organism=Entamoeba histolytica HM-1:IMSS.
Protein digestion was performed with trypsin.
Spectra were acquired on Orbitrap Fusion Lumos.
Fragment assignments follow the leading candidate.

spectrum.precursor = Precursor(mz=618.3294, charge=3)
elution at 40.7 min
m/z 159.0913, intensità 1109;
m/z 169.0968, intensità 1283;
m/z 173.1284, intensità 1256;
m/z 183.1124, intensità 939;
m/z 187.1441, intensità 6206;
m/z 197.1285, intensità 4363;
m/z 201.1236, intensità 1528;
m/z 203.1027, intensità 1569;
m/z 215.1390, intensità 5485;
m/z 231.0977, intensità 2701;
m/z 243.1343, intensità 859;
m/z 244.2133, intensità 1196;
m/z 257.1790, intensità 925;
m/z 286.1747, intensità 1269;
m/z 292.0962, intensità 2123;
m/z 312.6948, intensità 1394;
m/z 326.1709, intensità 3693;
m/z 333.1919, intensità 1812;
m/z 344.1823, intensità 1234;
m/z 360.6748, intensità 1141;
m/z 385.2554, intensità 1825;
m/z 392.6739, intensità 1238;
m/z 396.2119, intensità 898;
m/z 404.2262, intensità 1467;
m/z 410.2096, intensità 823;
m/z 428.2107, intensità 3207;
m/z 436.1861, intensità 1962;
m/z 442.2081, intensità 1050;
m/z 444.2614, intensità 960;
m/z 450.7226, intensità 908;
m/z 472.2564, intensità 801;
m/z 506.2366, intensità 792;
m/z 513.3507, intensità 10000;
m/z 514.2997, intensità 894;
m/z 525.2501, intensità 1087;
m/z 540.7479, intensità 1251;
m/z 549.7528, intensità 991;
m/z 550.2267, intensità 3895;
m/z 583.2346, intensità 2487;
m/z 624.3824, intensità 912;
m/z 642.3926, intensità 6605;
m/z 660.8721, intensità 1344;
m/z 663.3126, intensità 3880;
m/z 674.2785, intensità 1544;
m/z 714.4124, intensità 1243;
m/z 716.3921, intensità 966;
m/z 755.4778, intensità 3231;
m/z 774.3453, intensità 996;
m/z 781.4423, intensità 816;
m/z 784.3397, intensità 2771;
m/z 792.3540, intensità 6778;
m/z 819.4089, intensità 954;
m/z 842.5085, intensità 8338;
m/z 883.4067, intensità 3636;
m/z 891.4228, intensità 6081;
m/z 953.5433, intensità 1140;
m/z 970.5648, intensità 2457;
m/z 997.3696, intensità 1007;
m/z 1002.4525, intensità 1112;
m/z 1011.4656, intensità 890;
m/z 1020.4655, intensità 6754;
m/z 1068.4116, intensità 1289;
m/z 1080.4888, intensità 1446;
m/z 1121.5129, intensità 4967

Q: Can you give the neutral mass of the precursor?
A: It is 1851.966 Da, since (m/z − 1.00728) × 3 gives that value.

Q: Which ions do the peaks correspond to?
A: 513.3507 is y4, 257.1790 is y4²⁺, 642.3926 is y5, 755.4778 is y6, 842.5085 is y7, 970.5648 is y8, 660.8721 is y11²⁺, 781.4423 is y13²⁺, 292.0962 is b3, 784.3397 is b7, 392.6739 is b7²⁺, 883.4067 is b8, 442.2081 is b8²⁺, 1011.4656 is b9, 506.2366 is b9²⁺, 549.7528 is b10²⁺, 624.3824 is y5-H2O, 312.6948 is y5-H2O²⁺, 953.5433 is y8-NH3, 716.3921 is y12-NH3²⁺, 819.4089 is b8-CH4SO, 1080.4888 is b10-H2O, 540.7479 is b10-H2O²⁺

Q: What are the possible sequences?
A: SGM(+15.99)LQHNVQSIEPLRK (secure)
Looks chimeric with: ITEVELNC(+57.02)EK/2 at m/z 617.80, with 215.1390 is b2, 344.1823 is b3, 436.1861 is y3, 550.2267 is y4, 663.3126 is y5, 792.3540 is y6, 891.4228 is y7, 1020.4655 is y8, 1121.5129 is y9